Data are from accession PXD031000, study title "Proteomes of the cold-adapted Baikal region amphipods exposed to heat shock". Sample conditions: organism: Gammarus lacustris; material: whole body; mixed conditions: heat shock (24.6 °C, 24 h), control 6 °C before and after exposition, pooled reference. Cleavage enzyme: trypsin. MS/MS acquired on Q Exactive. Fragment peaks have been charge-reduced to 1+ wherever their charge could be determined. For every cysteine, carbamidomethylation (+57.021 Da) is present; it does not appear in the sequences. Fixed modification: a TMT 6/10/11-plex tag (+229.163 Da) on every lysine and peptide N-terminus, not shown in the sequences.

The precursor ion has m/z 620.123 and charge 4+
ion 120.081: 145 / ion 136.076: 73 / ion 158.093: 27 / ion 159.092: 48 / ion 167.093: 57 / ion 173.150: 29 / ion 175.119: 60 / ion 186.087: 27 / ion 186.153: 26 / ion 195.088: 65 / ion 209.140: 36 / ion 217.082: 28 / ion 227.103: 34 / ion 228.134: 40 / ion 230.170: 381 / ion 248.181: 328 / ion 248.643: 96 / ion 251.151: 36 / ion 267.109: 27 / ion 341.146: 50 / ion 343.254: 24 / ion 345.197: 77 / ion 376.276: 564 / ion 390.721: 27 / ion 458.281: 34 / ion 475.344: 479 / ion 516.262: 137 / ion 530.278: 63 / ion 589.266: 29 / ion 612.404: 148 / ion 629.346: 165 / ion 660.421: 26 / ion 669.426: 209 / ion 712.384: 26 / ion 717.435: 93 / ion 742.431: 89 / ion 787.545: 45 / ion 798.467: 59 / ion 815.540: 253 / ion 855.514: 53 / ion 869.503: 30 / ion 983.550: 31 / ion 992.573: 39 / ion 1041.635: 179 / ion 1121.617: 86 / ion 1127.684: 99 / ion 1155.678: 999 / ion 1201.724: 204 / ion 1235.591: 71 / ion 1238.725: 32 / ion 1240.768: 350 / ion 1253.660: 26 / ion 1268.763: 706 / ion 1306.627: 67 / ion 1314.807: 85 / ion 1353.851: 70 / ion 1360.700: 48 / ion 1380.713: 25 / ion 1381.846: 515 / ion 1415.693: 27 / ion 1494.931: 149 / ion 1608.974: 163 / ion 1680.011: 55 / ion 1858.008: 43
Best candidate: DLKPENILLDAQGHVK
Conf.: 0.99
Matched intensity: 67%
Order not fixed by the main ion series: P4-E5, D10-Q12
Assignments: internal QG-CO = 158.093, internal GH-CO = 167.093, internal QG = 186.087, internal GH = 195.088, internal PE = 227.103, internal NI = 228.134, whole tag = 230.170, internal PEN = 341.146, b1 = 345.197, y1 = 376.276, b2 = 458.281, y2 = 475.344, y3 = 612.404, y4 = 669.426, a3 = 787.545, b3 = 815.540, y7 = 983.550, b5 = 1041.635, a6 = 1127.684, b6 = 1155.678, a7 = 1240.768, b7 = 1268.763, a8 = 1353.851, b8 = 1381.846, b9 = 1494.931